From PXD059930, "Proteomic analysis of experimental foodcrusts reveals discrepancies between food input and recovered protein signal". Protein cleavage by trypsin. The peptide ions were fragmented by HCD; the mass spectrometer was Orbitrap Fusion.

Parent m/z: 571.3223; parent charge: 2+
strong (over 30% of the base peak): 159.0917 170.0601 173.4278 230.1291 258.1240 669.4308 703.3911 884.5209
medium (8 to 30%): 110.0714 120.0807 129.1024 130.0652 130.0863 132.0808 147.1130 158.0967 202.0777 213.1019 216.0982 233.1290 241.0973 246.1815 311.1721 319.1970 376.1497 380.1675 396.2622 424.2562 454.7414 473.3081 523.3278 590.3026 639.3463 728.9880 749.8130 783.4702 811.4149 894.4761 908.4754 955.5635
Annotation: {"147.11": "y1 +K", "246.18": "y2 +V", "473.31": "y4 +NL", "669.43": "y6 +PV", "783.47": "y7 +N", "884.52": "y8 +T", "955.56": "y9 +A", "258.12": "b2 +WA", "129.10": "y1-H2O", "130.09": "y1-NH3", "230.13": "a2", "311.17": "int(NPV)", "424.26": "int(PVNL)", "523.33": "int(PVNLV)", "159.09": "W immonium"}
Shortlist:
- WATNPVNLVK, almost certain
Modifications: none; Precursor error: +0.8 ppm; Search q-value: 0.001; Organism: Salmo salar; Measured neutral mass: 1140.630 Da; Order not shown by the fragments: P5-V6, N7-L8
Likely co-fragmented peptide: GGGAHPLLVPYDTLTAK (3+), giving y3 319.20, b5 380.17, b7 590.30, b8 703.39, y7 811.41, y8 908.48